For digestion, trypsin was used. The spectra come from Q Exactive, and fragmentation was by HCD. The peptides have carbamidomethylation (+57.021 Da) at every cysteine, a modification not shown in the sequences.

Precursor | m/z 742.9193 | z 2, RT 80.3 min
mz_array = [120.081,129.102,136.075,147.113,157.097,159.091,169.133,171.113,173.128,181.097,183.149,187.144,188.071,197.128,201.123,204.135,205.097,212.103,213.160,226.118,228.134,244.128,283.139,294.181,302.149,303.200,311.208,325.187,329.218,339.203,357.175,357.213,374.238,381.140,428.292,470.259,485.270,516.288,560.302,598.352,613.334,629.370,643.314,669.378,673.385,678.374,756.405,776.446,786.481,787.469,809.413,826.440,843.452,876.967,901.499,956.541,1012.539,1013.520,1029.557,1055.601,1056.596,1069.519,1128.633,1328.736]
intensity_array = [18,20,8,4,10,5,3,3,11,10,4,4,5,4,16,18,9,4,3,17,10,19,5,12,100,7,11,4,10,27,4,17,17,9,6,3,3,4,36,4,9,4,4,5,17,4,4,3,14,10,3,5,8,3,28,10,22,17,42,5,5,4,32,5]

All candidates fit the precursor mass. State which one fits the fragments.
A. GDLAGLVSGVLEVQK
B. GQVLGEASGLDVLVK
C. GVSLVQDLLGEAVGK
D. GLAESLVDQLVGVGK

Choose C, GVSLVQDLLGEAVGK.

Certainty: very high, 99%
Identified fragments:
mz,ion
129.102,a(2)
147.113,y(1)
157.097,b(2)
171.113,internal LG
173.128,internal SL-CO
201.123,internal SL
204.135,y(2)
213.160,internal LV
226.118,b(3)-H2O
228.134,internal VQ
244.128,b(3)
303.200,y(3)
329.218,a(4)
339.203,b(4)-H2O
357.175,internal QDL
357.213,b(4)
374.238,y(4)
470.259,internal QDLL
485.270,y(5)-H2O
560.302,y(6)
673.385,y(7)
786.481,y(8)
901.499,y(9)
1012.539,y(10)-NH3
1029.557,y(10)
1128.633,y(11)
1328.736,y(13)